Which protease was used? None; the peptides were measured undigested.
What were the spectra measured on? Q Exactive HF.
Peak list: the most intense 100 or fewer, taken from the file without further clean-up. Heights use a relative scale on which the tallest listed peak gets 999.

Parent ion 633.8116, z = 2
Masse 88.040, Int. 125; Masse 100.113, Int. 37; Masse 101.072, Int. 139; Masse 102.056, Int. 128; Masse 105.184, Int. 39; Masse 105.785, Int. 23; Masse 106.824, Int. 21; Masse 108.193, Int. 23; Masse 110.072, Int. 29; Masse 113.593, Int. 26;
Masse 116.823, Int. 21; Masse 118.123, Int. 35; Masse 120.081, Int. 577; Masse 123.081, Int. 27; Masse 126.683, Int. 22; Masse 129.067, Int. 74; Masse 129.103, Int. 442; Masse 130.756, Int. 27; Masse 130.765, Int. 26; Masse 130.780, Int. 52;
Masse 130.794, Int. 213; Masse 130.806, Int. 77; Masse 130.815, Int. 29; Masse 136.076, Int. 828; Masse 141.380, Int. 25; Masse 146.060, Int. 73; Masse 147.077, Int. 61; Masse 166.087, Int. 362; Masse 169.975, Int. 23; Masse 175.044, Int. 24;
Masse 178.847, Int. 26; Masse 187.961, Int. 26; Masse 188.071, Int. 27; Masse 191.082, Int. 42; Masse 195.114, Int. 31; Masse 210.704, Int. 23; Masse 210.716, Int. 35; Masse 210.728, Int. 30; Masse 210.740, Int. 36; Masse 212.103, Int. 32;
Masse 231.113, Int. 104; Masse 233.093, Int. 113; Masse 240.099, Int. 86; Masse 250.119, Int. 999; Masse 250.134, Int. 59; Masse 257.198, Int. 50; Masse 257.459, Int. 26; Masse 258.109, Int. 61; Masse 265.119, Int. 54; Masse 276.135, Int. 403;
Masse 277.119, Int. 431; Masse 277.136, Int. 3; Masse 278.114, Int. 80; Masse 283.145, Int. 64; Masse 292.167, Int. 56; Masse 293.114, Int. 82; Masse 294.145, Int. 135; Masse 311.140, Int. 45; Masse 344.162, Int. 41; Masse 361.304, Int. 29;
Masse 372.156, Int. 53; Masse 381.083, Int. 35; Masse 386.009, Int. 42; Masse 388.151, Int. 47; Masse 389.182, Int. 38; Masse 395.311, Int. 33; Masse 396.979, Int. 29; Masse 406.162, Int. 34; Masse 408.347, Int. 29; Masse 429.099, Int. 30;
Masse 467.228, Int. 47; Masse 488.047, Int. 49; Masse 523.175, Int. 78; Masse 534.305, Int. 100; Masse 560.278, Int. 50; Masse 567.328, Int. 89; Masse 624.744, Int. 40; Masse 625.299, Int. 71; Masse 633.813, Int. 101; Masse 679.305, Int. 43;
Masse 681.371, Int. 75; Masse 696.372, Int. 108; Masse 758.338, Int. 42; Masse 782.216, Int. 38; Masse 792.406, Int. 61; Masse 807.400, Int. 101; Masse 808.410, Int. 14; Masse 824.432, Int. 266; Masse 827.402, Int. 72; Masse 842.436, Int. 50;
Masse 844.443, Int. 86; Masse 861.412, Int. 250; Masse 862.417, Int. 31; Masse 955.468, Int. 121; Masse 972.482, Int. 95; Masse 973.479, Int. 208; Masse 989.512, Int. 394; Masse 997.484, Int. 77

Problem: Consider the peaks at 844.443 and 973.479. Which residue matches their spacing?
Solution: Gap: 129.036 | Match: glutamate (E) | Residue mass: 129.043

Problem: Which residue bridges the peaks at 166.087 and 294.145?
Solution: gap=128.058; residue=glutamine (Q); residue mass=128.059

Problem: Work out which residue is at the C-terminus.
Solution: It is phenylalanine (F).

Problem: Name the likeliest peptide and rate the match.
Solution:
  NYKKFYEQF (99%)

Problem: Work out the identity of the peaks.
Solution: 166.087 -> y1, 294.145 -> y2, 861.412 -> y6, 989.512 -> y7, 278.114 -> b2, 534.305 -> b4, 681.371 -> b5, 844.443 -> b6, 973.479 -> b7, 276.135 -> y2-H2O, 277.119 -> y2-NH3, 406.162 -> y3-NH3, 972.482 -> y7-NH3, 389.182 -> b3-NH3, 827.402 -> b6-NH3, 955.468 -> b7-H2O, 250.119 -> a2, 625.299 -> precursor-NH3^2+, 633.813 -> precursor^2+, 240.099 -> internal EQ-H2O, 257.198 -> internal KK, 258.109 -> internal EQ, 265.119 -> internal YE-CO, 283.145 -> internal FY-CO, 292.167 -> internal YK, 293.114 -> internal YE, 311.140 -> internal FY, 567.328 -> internal YKKF, 101.072 -> Q immonium, 102.056 -> E immonium, 120.081 -> F immonium, 136.076 -> Y immonium, 277.136 -> y2-H2O isotope, 862.417 -> y6 isotope

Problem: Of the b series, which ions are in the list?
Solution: b2, b4, b5, b6 and b7.